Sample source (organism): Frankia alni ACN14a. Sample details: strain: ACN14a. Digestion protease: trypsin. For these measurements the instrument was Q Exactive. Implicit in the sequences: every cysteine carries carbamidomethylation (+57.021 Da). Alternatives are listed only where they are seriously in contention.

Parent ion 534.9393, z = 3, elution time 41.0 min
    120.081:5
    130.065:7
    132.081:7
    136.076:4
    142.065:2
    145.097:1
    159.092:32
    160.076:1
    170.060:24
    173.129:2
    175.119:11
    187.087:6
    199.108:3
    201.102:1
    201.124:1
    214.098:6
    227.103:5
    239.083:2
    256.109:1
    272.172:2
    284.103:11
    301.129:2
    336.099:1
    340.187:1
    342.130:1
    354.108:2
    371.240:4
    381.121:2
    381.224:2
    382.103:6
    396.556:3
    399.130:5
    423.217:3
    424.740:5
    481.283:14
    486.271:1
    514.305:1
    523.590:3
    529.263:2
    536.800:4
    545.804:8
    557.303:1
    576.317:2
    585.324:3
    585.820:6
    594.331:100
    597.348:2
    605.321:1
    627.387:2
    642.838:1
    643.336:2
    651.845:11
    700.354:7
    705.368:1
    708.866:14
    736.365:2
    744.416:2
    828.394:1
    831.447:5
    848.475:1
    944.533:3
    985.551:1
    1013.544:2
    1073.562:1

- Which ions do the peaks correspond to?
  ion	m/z
y1	175.12
y3	371.24
y6^2	381.22
y7	848.48
y7^2	424.74
y8^2	481.28
y9^2	545.80
y10^2	594.33
y10^3	396.56
y11^2	651.85
y12^2	708.87
b2	301.13
y5-NH3	597.35
y6-NH3	744.42
y7-NH3	831.45
y8-NH3	944.53
y9-H2O^2	536.80
y10-H2O^2	585.32
y10-NH3^2	585.82
y11-H2O^2	642.84
y11-NH3^2	643.34
y12-NH3^2	700.35
b2-NH3	284.10
b3-NH3	399.13
p-NH3^3	529.26
internal LS-CO	173.13
internal PE-CO	199.11
internal LS	201.12
internal PE	227.10
internal PEL	340.19
internal DPE	342.13
immonium F	120.08
immonium W	159.09

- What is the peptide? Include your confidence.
  WNDPELSFSRPVR (99%)